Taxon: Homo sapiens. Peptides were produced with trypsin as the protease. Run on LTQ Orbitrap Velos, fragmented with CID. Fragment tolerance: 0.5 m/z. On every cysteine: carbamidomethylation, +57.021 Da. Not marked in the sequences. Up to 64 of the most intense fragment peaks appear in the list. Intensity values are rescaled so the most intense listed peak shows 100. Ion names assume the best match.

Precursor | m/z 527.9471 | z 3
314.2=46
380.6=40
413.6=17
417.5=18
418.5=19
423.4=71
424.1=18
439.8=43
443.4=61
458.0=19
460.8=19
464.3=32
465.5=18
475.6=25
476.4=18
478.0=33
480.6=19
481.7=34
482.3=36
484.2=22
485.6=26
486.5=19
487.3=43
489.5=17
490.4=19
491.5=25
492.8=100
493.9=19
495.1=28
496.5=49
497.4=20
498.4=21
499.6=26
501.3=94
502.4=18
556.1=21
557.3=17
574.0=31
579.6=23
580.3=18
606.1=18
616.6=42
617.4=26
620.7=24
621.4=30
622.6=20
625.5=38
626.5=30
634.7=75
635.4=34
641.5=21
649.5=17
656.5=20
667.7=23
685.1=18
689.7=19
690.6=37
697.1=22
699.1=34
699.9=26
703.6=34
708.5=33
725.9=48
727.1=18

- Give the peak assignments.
  314.2 (y2 or b3) | 443.4 (y3 or b4) | 487.3 (y7(2+))

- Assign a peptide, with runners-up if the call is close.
    LAEER(+10)HNR(+10)LEER(+10)	very likely

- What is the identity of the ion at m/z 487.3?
  The peak at m/z 487.3 belongs to y7(2+), i.e. the last 7 residues (HNRLEER), charge 2+.

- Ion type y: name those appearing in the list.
  y7.

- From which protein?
  Eukaryotic translation initiation factor 3 subunit A (EIF3A, Q14152), residues 783 to 794.

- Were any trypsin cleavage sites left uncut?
  None were missed.